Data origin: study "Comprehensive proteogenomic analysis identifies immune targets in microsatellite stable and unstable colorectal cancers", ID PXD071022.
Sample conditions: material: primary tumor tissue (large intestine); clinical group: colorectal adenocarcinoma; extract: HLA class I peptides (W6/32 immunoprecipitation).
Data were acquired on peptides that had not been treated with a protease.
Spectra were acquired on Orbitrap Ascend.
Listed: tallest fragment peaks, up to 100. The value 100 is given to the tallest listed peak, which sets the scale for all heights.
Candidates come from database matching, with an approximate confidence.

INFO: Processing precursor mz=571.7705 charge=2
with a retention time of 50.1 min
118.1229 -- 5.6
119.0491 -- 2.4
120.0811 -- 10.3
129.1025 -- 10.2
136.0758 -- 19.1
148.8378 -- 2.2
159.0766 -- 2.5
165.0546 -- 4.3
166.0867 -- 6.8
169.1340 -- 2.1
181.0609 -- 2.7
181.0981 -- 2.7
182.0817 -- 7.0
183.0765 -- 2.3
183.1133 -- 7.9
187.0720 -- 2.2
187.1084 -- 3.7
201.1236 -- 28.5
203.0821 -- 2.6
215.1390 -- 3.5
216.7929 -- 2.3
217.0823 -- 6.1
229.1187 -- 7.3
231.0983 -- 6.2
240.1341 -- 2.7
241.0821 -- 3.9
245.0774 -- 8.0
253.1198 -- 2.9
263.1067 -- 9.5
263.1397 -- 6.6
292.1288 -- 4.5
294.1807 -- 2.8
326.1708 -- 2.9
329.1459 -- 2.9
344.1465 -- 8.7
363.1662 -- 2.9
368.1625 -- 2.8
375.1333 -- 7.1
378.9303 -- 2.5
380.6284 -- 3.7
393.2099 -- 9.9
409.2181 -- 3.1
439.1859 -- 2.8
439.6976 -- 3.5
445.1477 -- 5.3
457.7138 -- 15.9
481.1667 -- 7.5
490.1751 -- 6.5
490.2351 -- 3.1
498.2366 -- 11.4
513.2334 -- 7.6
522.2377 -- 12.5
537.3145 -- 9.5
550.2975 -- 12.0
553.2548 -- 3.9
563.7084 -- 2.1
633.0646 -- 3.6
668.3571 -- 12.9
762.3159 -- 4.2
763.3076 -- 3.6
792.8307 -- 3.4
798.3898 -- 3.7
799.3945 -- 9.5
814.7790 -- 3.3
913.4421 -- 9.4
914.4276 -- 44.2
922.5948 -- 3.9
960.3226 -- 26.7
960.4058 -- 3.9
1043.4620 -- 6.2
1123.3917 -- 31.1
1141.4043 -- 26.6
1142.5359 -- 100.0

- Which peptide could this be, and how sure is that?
  VEDMMKRSF, probability 99%

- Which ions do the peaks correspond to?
  precursor at 1142.5359 | y7 at 914.4276 | a2 at 201.1236 | y7++ at 457.7138 | y5 at 668.3571 | y8++ at 522.2377 | immonium F at 120.0811 | y4 at 537.3145 | y6 at 799.3945 | b3 at 344.1465 | y8-H2O++ at 513.2334 | b2 at 229.1187 | y1 at 166.0867 | y8 at 1043.4620 | y3 at 409.2181 | y5-NH3++ at 326.1708 | y2 at 253.1198

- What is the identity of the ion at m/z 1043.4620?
  The m/z 1043.4620 peak is y8, meaning the last 8 residues (EDMMKRSF), charge 1+.

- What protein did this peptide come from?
  Superkiller complex protein 2 (SKIC2, Q15477), residues 762 to 770.